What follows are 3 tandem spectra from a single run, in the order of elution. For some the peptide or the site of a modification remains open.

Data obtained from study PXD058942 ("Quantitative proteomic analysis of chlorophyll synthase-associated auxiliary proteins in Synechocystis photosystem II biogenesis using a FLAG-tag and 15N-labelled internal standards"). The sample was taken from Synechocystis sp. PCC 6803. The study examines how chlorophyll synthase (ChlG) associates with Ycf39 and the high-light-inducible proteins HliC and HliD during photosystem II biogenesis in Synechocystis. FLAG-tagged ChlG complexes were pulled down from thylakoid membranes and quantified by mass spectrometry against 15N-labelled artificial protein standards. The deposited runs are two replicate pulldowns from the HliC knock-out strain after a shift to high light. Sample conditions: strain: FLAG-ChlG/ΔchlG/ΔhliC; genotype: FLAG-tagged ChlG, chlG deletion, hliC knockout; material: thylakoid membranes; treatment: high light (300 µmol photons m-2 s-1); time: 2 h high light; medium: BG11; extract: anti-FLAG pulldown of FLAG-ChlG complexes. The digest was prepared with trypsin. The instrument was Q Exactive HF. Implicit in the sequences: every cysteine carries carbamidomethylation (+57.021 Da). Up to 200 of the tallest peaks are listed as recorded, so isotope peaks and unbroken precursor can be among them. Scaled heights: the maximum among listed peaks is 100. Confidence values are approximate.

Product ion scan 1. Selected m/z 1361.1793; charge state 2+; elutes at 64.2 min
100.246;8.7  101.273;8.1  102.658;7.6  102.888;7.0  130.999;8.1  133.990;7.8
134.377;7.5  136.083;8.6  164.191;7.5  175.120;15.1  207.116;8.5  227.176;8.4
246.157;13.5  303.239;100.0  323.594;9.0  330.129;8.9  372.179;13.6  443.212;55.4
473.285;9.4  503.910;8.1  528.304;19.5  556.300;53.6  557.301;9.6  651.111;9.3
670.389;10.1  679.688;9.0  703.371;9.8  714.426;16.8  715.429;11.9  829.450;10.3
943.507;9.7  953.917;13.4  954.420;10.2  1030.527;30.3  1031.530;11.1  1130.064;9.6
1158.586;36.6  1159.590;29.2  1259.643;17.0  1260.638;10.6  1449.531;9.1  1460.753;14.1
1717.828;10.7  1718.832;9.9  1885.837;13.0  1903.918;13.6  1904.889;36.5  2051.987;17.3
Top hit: IAEEIIFGEEEVTTGASNDLQQVAR as its M+2 isotope [very high]
Chemical formula: C116H187N31O44
Matched intensity: 56%
Precursor neutral mass: 2720.344 Da (M+2 peak)
Fragment ions: 175.120 = y1+; 227.176 = internal-II; 246.157 = y2+; 330.129 = internal-AEE; 372.179 = internal-EEI; 443.212 = b4+; 473.285 = y4+; 528.304 = a5+; 556.300 = b5+; 557.301 = b5+ iso1; 714.426 = y6+; 715.429 = y6+ iso1; 829.450 = y7+; 943.507 = y8+; 1030.527 = y9+; 1031.530 = y9+ iso1; 1130.064 = y21-H2O++; 1158.586 = y11+; 1159.590 = y11+ iso1; 1259.643 = y12+; 1260.638 = y12+ iso1; 1717.828 = y16+; 1718.832 = y16+ iso1; 1903.918 = y18+

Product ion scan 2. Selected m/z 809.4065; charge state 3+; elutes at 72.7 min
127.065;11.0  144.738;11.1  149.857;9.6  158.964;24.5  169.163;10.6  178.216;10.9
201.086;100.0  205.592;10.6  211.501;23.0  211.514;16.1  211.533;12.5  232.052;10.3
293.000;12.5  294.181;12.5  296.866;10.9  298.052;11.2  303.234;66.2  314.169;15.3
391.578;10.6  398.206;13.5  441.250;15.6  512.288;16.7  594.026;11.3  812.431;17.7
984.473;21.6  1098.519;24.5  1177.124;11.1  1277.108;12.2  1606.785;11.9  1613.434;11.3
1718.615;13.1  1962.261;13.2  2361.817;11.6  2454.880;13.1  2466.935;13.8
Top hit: EALPDGGVIFNTLNGDSNVAFFK as its M+1 isotope [high]
Chemical formula: C110H165N27O35
Matched intensity: 38%
Precursor neutral mass: 2425.198 Da (M+1 peak)
Fragment ions: 201.086 = b2+; 294.181 = y2+; 314.169 = b3+; 398.206 = y7-NH3++; 441.250 = y3+; 512.288 = y4+; 812.431 = y7+; 984.473 = y9+; 1098.519 = y10+

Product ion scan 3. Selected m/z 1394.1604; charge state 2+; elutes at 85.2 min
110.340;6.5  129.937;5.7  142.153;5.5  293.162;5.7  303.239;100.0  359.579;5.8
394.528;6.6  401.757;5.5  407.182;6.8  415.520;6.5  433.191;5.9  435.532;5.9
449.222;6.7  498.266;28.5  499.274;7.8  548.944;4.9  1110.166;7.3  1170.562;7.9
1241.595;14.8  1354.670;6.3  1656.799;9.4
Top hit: ETETEEIGEITEAIASDLEEVPEPR as its M+1 isotope [low]
Precursor neutral mass: 2786.306 Da (M+1 peak)
Fragment ions: 498.266 = y4+; 499.274 = y4+ iso1; 1170.562 = y10+; 1241.595 = y11+; 1354.670 = y12+